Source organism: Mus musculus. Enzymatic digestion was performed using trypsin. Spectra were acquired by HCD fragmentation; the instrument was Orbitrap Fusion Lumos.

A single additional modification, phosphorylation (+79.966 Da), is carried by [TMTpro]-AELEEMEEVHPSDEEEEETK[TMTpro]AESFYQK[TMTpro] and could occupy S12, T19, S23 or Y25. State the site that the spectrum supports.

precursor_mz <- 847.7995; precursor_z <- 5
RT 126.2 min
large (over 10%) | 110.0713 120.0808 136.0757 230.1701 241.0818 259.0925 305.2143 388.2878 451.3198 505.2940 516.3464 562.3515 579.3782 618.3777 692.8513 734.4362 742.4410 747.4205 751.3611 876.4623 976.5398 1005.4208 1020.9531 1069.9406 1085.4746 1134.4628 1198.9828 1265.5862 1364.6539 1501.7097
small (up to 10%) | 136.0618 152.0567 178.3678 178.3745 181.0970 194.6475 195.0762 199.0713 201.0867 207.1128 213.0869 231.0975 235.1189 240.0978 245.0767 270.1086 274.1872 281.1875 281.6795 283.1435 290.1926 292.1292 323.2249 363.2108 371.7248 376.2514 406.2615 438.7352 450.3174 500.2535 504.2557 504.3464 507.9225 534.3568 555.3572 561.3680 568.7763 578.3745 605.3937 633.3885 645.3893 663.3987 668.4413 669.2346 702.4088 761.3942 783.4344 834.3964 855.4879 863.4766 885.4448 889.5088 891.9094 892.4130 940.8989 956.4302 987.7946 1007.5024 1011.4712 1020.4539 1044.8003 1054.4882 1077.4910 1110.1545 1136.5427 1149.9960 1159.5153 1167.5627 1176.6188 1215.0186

When tested against b15^2 at 1069.9406, b16^2 at 1134.4628 and b17^2 at 1198.9828, the placement at S12 holds and the placement at T19 does not. With the modification on S12 there is a fit to b15^2 at 1069.9406, b16^2 at 1134.4628 and b17^2 at 1198.9828; with it on S23 there is not. Evidence: y3 at 742.4410, b15^2 at 1069.9406 and b16^2 at 1134.4628. Fits S12. Does not fit Y25. The site turns out to be S12: [TMTpro]-AELEEMEEVHPS[Phospho]DEEEEETK[TMTpro]AESFYQK[TMTpro].

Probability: 0.99
Peak assignments: 451.32 is y1 | 579.38 is y2 | 290.19 is y2^2 | 742.44 is y3 | 371.72 is y3^2 | 889.51 is y4 | 976.54 is y5 | 1176.62 is y7 | 855.49 is y9^2 | 376.25 is b1 | 505.29 is b2 | 618.38 is b3 | 747.42 is b4 | 876.46 is b5 | 1007.50 is b6 | 1136.54 is b7 | 1265.59 is b8 | 1364.65 is b9 | 1501.71 is b10 | 751.36 is b10^2 | 940.90 is b13^2 | 1005.42 is b14^2 | 1069.94 is b15^2 | 1134.46 is b16^2 | 1198.98 is b17^2 | 1020.45 is b20^3 | 561.37 is y2-H2O | 562.35 is y2-NH3 | 281.68 is y2-NH3^2 | 363.21 is y3-NH3^2 | 834.40 is b12-H3PO4^2 | 891.91 is b13-H3PO4^2 | 956.43 is b14-H3PO4^2 | 1020.95 is b15-H3PO4^2 | 1085.47 is b16-H3PO4^2 | 1150.00 is b17-H3PO4^2 | 201.09 is int. AE | 213.09 is int. ET-H2O | 231.10 is int. ET | 235.12 is int. HP | 241.08 is int. EE-H2O | 245.08 is int. DE | 259.09 is int. EE | 292.13 is int. YQ | 504.35 is int. K[TMTpro]A | 516.35 is int. TK[TMTpro]-H2O | 534.36 is int. TK[TMTpro] | 605.39 is int. TK[TMTpro]A | 633.39 is int. K[TMTpro]AE | 645.39 is int. ETK[TMTpro]-H2O | 663.40 is int. ETK[TMTpro] | 734.44 is int. ETK[TMTpro]A | 110.07 is imm(H) | 120.08 is imm(F) | 136.08 is imm(Y) | 305.21 is intact tag | 892.41 is b13-H3PO4^2+i